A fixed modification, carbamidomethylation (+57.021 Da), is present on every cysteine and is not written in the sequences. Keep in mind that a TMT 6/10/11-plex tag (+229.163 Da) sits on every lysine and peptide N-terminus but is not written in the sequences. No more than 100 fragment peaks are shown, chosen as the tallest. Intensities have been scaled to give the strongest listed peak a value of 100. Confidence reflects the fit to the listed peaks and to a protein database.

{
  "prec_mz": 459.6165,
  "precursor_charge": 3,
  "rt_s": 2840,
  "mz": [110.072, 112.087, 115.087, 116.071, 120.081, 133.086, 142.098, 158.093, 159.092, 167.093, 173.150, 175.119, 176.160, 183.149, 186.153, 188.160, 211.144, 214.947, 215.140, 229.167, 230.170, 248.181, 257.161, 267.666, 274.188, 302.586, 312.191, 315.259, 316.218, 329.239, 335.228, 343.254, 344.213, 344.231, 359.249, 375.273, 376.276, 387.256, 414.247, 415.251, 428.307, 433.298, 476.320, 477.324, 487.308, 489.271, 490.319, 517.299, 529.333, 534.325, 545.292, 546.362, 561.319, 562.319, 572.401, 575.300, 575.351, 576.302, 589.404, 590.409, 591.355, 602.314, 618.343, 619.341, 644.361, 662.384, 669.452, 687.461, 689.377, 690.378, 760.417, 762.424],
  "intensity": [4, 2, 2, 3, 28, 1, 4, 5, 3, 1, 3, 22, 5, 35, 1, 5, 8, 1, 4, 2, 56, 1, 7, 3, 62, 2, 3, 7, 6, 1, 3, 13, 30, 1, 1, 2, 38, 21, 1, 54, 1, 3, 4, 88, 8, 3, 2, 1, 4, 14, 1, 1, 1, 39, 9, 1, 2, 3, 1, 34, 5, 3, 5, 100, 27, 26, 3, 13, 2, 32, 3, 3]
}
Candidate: NAFGAPLTK
Confidence: near certain
Modifications: only the fixed ones | Formula: C58[13C]8H107N13[15N]2O16 | Calculated mass: 1375.8229 Da | Mass error: +3.4 ppm | Intensity explained: 73% | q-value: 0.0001 | Precursor neutral mass: 1375.828 Da
Assigned peaks:
- imm F, 120.081
- int PL-CO, 183.149
- int PL, 211.144
- int LT, 215.140
- whole tag, 230.170
- int PLT, 312.191
- a1, 316.218
- y4-H2O^2, 335.228
- b1, 344.213
- y4^2, 344.231
- y1-NH3, 359.249
- y1, 376.276
- a2, 387.256
- b2, 415.251
- y2, 477.324
- a3, 534.325
- b3-NH3, 545.292
- b3, 562.319
- y3-H2O, 572.401
- y3, 590.409
- b4-NH3, 602.314
- b4, 619.341
- a5, 662.384
- y4-H2O, 669.452
- y4, 687.461
- b5, 690.378

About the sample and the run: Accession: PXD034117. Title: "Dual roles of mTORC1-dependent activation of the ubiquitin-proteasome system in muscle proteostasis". The biological source of the sample is Mus musculus. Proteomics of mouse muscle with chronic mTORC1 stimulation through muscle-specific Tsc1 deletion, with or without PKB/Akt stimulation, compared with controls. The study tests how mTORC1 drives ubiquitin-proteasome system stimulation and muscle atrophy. Cleavage enzyme: trypsin. Spectrometer: Q Exactive HF.